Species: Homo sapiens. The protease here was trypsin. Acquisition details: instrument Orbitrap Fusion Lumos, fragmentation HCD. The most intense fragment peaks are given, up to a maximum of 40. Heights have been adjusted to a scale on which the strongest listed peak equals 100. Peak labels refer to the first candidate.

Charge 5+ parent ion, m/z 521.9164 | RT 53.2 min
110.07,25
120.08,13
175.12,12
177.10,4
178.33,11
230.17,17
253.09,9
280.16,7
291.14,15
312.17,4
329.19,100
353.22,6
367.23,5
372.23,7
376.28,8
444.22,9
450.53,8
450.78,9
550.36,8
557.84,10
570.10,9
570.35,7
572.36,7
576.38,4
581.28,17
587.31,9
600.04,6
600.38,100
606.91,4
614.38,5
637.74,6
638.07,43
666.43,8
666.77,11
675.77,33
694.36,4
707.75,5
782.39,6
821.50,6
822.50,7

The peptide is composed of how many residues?
The peptide is 17 residues long.

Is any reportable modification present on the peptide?
Yes. On the peptide: a TMT 6/10/11-plex tag on the N-terminus, a TMT 6/10/11-plex tag on K5 and a TMT 6/10/11-plex tag on K9.

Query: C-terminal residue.
It is arginine (R).

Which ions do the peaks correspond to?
{"H immonium": 110.07, "y1": 175.12, "intact tag": 230.17, "HD internal": 253.09, "y5^2": 291.14, "y3-NH3": 312.17, "y3": 329.19, "b5^3": 353.22, "b1": 367.23, "b6^3": 372.23, "y4": 444.22, "b6^2": 557.84, "VK[TMT6plex]D internal": 572.36, "y5": 581.28, "b3": 587.31, "b10^3": 600.38, "b7^2": 614.38, "b11^3": 638.07, "b12^3": 675.77, "y6": 694.36}

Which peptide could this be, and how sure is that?
[TMT6plex]-HGYIK[TMT6plex]GIVK[TMT6plex]DIIHDPGR
Assignment confidence: almost certain, 99%

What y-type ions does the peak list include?
y1, y3, y4, y5 and y6.

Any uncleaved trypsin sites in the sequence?
Missed after K5 and K9; count 2.

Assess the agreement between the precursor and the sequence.
The theoretical m/z is 521.9167, which gives an error of -0.6 ppm.